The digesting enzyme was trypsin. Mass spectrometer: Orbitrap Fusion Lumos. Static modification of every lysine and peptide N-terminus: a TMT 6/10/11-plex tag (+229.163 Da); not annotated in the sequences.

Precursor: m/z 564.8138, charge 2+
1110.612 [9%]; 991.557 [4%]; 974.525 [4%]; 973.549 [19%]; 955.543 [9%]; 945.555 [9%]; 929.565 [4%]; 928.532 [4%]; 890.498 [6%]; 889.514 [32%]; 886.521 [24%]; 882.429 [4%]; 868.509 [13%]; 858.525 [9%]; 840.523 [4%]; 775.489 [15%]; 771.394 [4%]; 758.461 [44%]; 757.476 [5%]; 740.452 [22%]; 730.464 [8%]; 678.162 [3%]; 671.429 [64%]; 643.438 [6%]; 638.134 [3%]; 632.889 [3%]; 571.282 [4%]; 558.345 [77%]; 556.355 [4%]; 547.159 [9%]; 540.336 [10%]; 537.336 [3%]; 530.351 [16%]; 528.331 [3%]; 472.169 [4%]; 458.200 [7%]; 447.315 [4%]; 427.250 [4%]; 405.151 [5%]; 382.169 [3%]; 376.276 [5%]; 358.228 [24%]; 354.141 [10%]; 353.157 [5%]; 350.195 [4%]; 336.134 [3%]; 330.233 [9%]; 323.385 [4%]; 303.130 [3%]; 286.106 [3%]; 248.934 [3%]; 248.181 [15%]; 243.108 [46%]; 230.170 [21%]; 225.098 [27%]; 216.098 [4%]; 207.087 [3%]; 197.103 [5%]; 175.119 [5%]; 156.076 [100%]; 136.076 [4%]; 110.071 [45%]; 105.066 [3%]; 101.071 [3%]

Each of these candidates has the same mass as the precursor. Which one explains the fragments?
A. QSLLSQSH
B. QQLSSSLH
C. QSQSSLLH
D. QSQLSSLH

Option A: QSLLSQSH.

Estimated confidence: 0.99
Fragment ions: 101.071 is Imm-Q, 110.071 is Imm-H, 156.076 is y1, 216.098 is int. SQ, 225.098 is y2-H2O, 230.170 is cleaved tag, 243.108 is y2, 303.130 is int. SQS, 330.233 is a1, 353.157 is y3-H2O, 354.141 is y3-NH3, 358.228 is b1, 427.250 is b2-H2O, 458.200 is y4, 530.351 is a3, 540.336 is b3-H2O, 558.345 is b3, 571.282 is y5, 643.438 is a4, 671.429 is b4, 730.464 is a5, 740.452 is b5-H2O, 758.461 is b5, 771.394 is y7, 858.525 is a6, 868.509 is b6-H2O, 886.521 is b6, 945.555 is a7, 955.543 is b7-H2O, 973.549 is b7